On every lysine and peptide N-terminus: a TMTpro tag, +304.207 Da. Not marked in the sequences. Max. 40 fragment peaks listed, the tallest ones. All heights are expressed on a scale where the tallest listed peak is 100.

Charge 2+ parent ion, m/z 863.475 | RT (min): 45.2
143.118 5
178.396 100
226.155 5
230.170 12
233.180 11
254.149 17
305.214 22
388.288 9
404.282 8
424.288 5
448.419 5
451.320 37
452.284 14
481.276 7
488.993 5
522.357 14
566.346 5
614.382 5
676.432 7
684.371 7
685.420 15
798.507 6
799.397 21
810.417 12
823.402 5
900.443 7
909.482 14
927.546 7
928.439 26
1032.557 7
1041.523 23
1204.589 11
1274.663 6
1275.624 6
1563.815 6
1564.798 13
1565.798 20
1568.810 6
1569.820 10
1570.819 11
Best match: FTMDELYAK
Assignment confidence: 0.99
Other possibilities: n/a
Modifications: only the fixed ones
Elemental formula: C67[13C]14H126N12[15N]4O22S
Monoisotopic mass: 1724.9304 Da
Share of listed intensity explained: 43%
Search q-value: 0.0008
Organism: Saccharomyces cerevisiae
Observed mass: 1724.935 Da
Order not fixed by the main ion series: T2-M3
Annotation: whole tag (305.21), a1 (424.29), y1 (451.32), b1 (452.28), y2 (522.36), b3 (684.37), y3 (685.42), y4 (798.51), b4 (799.40), a5 (900.44), y5 (927.55), b5 (928.44), b6 (1041.52), b7 (1204.59), y8 (1274.66), b8 (1275.62)

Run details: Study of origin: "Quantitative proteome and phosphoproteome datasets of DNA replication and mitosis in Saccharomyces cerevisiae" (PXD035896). Source species: Saccharomyces cerevisiae. Recorded for this sample: strain: W303; material: cells; genotype: wild type; medium: YEPD (yeast extract, peptone, glucose); method: TMT isobaric labelling. The proteins had been digested by trypsin. Fragmentation mode: HCD.